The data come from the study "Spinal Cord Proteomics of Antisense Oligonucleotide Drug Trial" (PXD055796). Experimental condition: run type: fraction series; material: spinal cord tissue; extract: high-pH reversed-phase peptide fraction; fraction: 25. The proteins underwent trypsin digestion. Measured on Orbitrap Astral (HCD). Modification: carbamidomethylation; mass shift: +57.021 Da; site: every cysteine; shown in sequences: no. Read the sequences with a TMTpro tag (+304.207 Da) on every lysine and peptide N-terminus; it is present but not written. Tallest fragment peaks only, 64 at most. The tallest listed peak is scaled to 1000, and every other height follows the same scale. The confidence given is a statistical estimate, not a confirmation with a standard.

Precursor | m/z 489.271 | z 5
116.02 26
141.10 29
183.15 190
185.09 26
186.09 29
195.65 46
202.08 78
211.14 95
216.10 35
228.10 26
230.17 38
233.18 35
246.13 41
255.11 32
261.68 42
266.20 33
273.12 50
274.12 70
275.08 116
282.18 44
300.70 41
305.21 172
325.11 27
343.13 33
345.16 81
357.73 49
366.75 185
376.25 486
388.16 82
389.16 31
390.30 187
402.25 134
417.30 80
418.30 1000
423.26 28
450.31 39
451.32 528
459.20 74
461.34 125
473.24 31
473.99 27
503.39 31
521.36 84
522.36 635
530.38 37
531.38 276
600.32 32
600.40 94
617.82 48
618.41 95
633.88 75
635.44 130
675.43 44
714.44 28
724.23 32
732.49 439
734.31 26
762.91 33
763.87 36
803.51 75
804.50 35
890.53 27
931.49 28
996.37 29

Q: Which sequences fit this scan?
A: IISNASCTTNCLAPLAK, 0.99

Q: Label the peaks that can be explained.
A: int PL-CO 183.15, int NA 186.09, int SN 202.08, int PL 211.14, int TN 216.10, int CL-CO 246.13, int SNA-H2O 255.11, y2²⁺ 261.68, int SNA 273.12, int CL 274.12, int NC 275.08, int LAP 282.18, tag ion 305.21, int CLA 345.16, y4²⁺ 366.75, int NCL 388.16, a1 390.30, b1 418.30, y1 451.32, int NCLA 459.20, a2 503.39, y2 522.36, b2 531.38, b3-H2O 600.40, b3 618.41, y3 635.44, b4-H2O 714.44, y4 732.49, b6 890.53